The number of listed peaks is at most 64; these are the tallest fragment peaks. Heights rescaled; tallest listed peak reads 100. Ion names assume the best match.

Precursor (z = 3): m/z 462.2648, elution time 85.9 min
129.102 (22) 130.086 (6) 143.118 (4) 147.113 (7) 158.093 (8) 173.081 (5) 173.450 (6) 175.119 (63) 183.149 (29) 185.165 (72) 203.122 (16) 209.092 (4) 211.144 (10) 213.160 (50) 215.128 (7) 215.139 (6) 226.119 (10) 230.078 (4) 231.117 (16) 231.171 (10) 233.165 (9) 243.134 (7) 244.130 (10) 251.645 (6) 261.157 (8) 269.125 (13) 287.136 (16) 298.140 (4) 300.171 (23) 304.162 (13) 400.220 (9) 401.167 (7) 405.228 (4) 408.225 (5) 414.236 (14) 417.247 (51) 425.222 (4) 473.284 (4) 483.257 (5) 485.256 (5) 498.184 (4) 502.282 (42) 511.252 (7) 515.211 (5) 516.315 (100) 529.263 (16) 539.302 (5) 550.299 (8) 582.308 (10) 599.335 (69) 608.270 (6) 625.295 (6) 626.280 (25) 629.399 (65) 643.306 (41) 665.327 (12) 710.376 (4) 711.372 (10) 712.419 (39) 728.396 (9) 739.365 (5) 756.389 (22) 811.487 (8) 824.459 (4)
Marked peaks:
y1-NH3	158.093
y1	175.119
int(LV-CO)	185.165
int(LV)	213.160
int(IE-CO)	215.139
b2-H2O	226.119
int(DN)	230.078
int(IE)	243.134
b2	244.130
y2-NH3	287.136
y2	304.162
y3-NH3	400.220
int(N(+0.98)GID)	401.167
b4	414.236
y3	417.247
b5-H2O	511.252
y4	516.315
b5	529.263
b6-H2O	625.295
b6-NH3	626.280
y5	629.399
b6	643.306
a7	728.396
b7-NH3	739.365
b7	756.389
Ranking:
- KN(+0.98)GIDNILVIER [highly likely]
Mods: deamidation on N2
Molecular formula: C60H105N17O20
Calculated mass: 1383.7722 Da
Share of listed intensity explained: 58%
Cleavages seen: 9 of 11
Source protein: Pyridine nucleotide-disulfide oxidoreductase (HMPREF0397_0780, D5RC45)
Position in protein: 25-36
Organism: Fusobacterium nucleatum

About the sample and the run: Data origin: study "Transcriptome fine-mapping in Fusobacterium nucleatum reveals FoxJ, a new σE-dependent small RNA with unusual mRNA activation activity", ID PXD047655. The sample was taken from Fusobacterium nucleatum subsp. nucleatum ATCC 23726. Sample conditions: strain: ATCC 23726; material: cells; genome: NZ_CP028109.1. Proteolysis: trypsin. The fragmentation method was HCD, and the measurements were made on Orbitrap Fusion.